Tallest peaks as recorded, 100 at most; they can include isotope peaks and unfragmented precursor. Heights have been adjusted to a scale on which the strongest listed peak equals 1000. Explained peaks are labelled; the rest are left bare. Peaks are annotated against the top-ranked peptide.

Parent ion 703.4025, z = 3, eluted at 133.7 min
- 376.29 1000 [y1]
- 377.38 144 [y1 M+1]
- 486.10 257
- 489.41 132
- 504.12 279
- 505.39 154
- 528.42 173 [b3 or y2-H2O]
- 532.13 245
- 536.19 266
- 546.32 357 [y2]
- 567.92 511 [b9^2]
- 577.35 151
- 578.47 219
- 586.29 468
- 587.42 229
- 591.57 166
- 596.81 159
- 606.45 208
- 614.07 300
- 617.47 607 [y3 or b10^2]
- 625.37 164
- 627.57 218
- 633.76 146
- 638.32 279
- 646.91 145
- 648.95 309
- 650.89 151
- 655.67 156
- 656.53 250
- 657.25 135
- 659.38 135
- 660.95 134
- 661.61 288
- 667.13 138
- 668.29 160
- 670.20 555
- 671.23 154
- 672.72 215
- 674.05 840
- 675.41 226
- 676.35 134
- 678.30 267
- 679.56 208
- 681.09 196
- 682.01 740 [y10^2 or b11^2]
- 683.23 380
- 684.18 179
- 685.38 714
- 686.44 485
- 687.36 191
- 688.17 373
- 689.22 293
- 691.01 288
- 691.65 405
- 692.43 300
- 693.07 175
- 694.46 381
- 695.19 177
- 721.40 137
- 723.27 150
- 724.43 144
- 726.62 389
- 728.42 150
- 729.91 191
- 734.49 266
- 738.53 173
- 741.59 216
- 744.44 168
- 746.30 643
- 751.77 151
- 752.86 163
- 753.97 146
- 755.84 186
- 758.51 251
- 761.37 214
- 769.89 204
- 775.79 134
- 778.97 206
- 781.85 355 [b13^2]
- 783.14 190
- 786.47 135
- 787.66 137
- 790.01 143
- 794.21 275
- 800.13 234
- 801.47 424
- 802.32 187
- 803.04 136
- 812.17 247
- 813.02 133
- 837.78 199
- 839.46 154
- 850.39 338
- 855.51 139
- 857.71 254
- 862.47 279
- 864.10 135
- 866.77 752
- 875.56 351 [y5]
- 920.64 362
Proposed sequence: [+229.1629]-QAVSMFLGAVEEAK[+42.0106]K[+229.1629]
Estimated confidence: 90%
Other candidates: none in contention
Mods: a TMT 6/10/11-plex tag on the N-terminus, acetylation on K14 and a TMT 6/10/11-plex tag on K15
Monoisotopic mass: 2107.1753 Da
Matched intensity: 16%
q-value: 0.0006
Protein match: Alpha-aminoadipic semialdehyde dehydrogenase (ALDH7A1, P49419)
Residues: 376-390
Organism: Homo sapiens
Order not fixed by the main ion series: Q1-A9, E11-A13

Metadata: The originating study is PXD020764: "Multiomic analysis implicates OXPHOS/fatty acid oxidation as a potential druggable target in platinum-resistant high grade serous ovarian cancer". The analysed material came from Homo sapiens. Cell lysates digested, acetyl-lysine peptides enriched with an antibody, TMT-10plex labelled with a pooled bridge channel, analysed by LC-MS/MS on an Orbitrap Fusion. Sample details: material: cells; health: high grade serous ovarian cancer; extract: acetyl-lysine peptide enrichment (acetylome); multiplexed conditions: cell line pairs (platinum-sensitive and resistant), carboplatin 8 h, 24 h or vehicle, plus bridge channel. Digested with trypsin. Instrument used: Orbitrap Fusion. Fragmentation used: CID. MS2 resolution: low (0.5 m/z tolerance).